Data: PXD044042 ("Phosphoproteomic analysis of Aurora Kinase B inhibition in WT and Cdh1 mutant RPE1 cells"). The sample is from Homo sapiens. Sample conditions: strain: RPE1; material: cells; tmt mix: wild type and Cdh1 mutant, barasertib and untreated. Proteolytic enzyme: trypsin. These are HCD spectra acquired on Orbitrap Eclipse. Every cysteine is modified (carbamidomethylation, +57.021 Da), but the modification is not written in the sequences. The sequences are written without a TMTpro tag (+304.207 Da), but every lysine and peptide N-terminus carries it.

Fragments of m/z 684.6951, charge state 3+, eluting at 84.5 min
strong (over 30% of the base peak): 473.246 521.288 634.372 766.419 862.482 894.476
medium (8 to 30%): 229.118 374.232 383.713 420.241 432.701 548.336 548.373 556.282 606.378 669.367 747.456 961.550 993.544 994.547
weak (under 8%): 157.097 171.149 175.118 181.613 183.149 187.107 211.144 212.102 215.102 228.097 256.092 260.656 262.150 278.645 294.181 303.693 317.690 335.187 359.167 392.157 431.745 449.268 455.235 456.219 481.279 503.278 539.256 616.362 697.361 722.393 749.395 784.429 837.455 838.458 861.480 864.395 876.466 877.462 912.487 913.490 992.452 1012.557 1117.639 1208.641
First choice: DTIIDVVGAPLT(ph)PNSR (confidence 99%)
Mods: phosphorylation on T12
Monoisotopic mass: 2051.0625 Da
Precursor mass error: +0.5 ppm
Share of listed intensity explained: 83%
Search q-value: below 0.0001
Protein: DNA methyltransferase 1-associated protein 1 (DMAP1, Q9NPF5)
Protein's organism: Homo sapiens
Matched peaks:
- y(1), 175.12
- y(2), 262.15
- y(4), 473.25
- y(7), 864.40
- y(7)++, 432.70
- y(9), 992.45
- b(1), 420.24
- b(2), 521.29
- b(3), 634.37
- b(4), 747.46
- b(5), 862.48
- b(6), 961.55
- b(8), 1117.64
- y(3)-NH3, 359.17
- y(4)-H2O, 455.24
- y(4)-NH3, 456.22
- y(5)-H3PO4, 556.28
- y(5)-H3PO4++, 278.65
- y(6)-H3PO4, 669.37
- y(6)-H3PO4++, 335.19
- y(7)-H3PO4, 766.42
- y(7)-H3PO4++, 383.71
- y(8)-H3PO4, 837.46
- y(9)-H3PO4, 894.48
- y(10)-H3PO4, 993.54
- b(2)-H2O, 503.28
- b(3)-H2O, 616.36
- a(3), 606.38
- internal-VG, 157.10
- internal-PL-CO, 183.15
- internal-DV-CO, 187.11
- internal-PL, 211.14
- internal-PN, 212.10
- internal-DV, 215.10
- internal-ID, 229.12
- internal-PLT(ph), 392.16
- y(8)-H3PO4 13C, 838.46
- y(10)-H3PO4 13C, 994.55